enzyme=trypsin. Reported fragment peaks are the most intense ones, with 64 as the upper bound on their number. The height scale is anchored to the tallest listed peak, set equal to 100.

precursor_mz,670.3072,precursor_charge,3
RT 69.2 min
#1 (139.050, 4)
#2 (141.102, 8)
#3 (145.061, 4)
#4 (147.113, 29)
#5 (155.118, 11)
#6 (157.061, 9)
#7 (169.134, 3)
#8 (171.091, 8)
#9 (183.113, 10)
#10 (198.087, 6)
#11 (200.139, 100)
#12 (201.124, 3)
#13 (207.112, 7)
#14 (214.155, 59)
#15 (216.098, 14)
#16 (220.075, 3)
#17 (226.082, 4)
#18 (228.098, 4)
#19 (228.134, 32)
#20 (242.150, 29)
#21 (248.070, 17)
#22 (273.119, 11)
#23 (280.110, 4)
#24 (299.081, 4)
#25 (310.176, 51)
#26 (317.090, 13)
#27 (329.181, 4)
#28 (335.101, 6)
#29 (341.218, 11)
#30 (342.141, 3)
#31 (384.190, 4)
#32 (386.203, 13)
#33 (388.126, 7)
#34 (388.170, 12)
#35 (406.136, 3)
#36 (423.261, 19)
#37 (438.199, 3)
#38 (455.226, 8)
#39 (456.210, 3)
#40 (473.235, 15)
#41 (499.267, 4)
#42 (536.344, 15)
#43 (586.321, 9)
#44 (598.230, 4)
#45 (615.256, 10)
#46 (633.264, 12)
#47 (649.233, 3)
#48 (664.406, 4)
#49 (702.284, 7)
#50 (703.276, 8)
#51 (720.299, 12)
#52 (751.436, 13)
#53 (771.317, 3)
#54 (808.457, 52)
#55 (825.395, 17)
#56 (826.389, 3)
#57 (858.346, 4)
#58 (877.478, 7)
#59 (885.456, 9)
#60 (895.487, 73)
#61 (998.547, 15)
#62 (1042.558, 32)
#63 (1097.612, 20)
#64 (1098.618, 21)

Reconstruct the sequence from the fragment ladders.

Precursor m/z = 670.3072, charge = 3+, neutral mass = 2007.900 Da.

We read the y series from the C-terminus, starting from water plus a proton (19.018):
y1 147.113: +128.095 = K
y2 310.176: +163.063 = Y
y3 423.261: +113.085 = L/I
y4 536.344: +113.083 = L/I
y5 664.406: +128.062 = Q
y6 751.436: +87.030 = S
y7 808.457: +57.021 = G
y8 895.487: +87.030 = S
y9 1042.558: +147.071 = F
From the last y ion up to MH+: 966.35 = residues left unassigned

b ladder from the N-terminus, baseline proton = 1.007:
b2 228.134: +227.127 = a gap that may be A + R, or L/I + N, or Q + V (this step gives no order)
b3 388.170: +160.036 = C(+57.02)
b(n) 633.264: +245.094 = a gap that may be M + N (this step gives no order)
b(n) 720.299: +87.035 = S

The complement of y 1042.558 lies 247.06 from b 720.299: a gap that may be C(+57.02) + S (this step gives no order)

Together the steps give <gap 227.127>C[Carbamidomethyl]<gap 245.094>S<gap 247.06>FSGSQLLYK, with each open stretch written as its mass. Leu and Ile weigh the same, so both are written L.

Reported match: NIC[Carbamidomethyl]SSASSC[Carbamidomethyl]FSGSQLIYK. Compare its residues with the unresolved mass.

227.127 = NI (calculated 227.127)
245.094 = SSA (calculated 245.101)
247.06 = SC[Carbamidomethyl] (calculated 247.063)
Calculated mass 2007.903 Da; observed 2007.900 Da.

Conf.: secure
Peak labels: 200.139: a2; 895.487: y8; 214.155: QL-CO internal; 808.457: y7; 310.176: y2; 228.134: b2; 1042.558: y9; 147.113: y1; 242.150: QL internal; 423.261: y3; 248.070: C[Carbamidomethyl]S internal; 536.344: y4; 216.098: SQ internal; 751.436: y6; 317.090: C[Carbamidomethyl]SS-H2O internal; 386.203: GSQL internal; 388.170: b3; 633.264: b6; 720.299: b7; 273.119: GSQ internal; 615.256: b6-H2O; 703.276: b7-NH3; 702.284: b7-H2O; 877.478: y8-H2O; 335.101: C[Carbamidomethyl]SS internal; 198.087: SQ-H2O internal; 664.406: y5; 329.181: SQL internal; 145.061: SG internal; 406.136: C[Carbamidomethyl]SSA internal; 220.075: C[Carbamidomethyl]S-CO internal